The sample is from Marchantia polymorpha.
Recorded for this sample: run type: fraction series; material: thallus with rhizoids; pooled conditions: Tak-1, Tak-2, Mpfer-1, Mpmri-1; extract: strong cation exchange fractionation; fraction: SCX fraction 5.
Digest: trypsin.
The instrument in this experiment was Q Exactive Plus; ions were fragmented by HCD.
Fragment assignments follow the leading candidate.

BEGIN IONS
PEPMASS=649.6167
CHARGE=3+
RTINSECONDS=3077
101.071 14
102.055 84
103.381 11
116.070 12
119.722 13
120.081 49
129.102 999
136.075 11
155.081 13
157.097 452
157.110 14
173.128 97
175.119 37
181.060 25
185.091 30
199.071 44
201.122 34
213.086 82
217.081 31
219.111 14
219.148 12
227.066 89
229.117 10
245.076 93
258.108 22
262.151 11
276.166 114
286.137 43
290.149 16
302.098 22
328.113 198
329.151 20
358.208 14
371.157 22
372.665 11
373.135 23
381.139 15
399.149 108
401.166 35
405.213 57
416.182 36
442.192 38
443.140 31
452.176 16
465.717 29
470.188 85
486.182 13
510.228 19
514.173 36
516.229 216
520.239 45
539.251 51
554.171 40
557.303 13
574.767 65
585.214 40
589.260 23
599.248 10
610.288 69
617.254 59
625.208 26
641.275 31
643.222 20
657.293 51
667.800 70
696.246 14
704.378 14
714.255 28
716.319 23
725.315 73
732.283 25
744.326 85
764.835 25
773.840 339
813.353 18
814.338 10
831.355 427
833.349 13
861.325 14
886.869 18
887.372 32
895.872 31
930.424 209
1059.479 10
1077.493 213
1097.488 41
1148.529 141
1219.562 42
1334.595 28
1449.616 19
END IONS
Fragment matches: 175.119: y1, 276.166: y2, 405.213: y3, 520.239: y4, 657.293: y5, 329.151: y5++, 744.326: y6, 372.665: y6++, 831.355: y7, 416.182: y7++, 930.424: y8, 465.717: y8++, 1077.493: y9, 539.251: y9++, 1148.529: y10, 574.767: y10++, 1219.562: y11, 610.288: y11++, 1334.595: y12, 667.800: y12++, 1449.616: y13, 725.315: y13++, 773.840: y14++, 895.872: y16++, 157.097: b2, 286.137: b3, 401.166: b4, 886.869: b17++, 813.353: y7-H2O, 814.338: y7-NH3, 1059.479: y9-H2O, 764.835: y14-H2O++, 129.102: a2, 185.091: int(DP-CO), 201.122: int(VE-CO), 213.086: int(DP), 217.081: int(ED-CO), 219.111: int(AF), 227.066: int(ED-H2O), 229.117: int(VE), 245.076: int(ED), 258.108: int(DAA), 290.149: int(AAF), 302.098: int(DDA), 328.113: int(DPD), 373.135: int(DDAA), 399.149: int(PDDA), 443.140: int(DPDD), 470.188: int(PDDAA), 617.254: int(PDDAAF), 102.055: imm E, 120.081: imm F, 887.372: b17++ M+1
Likeliest peptide: GVEDPDDAAFVSSHDETR - 0.99
Monoisotopic mass: 1945.8290 Da; Precursor error: -0.4 ppm; Intensity explained: 83%; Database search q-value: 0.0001; Neutral mass: 1945.828 Da